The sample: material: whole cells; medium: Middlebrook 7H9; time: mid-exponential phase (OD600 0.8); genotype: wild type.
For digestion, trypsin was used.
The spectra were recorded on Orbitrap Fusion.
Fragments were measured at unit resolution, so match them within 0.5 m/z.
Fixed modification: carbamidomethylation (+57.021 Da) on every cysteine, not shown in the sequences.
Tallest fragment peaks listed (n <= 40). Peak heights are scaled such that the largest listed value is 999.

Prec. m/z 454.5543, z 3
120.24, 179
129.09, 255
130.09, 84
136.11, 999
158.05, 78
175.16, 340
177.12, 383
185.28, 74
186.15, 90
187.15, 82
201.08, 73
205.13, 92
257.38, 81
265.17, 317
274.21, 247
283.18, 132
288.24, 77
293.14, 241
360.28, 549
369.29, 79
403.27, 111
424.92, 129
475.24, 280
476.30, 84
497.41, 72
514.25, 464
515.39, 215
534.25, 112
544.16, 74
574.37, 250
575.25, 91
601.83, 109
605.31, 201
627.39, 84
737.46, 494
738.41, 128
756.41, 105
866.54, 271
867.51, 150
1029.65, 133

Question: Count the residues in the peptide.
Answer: 12 residues.

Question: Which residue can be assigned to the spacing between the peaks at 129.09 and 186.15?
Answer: A difference of 57.06 is observed; it matches glycine (G), residue mass 57.02.

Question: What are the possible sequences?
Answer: GAGFYEYVDGKR - secure, 99%

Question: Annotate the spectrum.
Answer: 136.11 (imm. Y), 360.28 (y(3)), 737.46 (y(6)), 175.16 (y(1)), 475.24 (y(4)), 866.54 (y(7)), 129.09 (b(2)), 574.37 (y(5)), 120.24 (imm. F), 867.51 (y(7) isotope), 1029.65 (y(8)), 424.92 (y(7)-H2O++), 738.41 (y(6) isotope), 575.25 (y(5) isotope), 186.15 (b(3)), 476.30 (y(4) isotope), 369.29 (y(6)++)

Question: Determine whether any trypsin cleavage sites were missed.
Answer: 1, C-terminal to K11.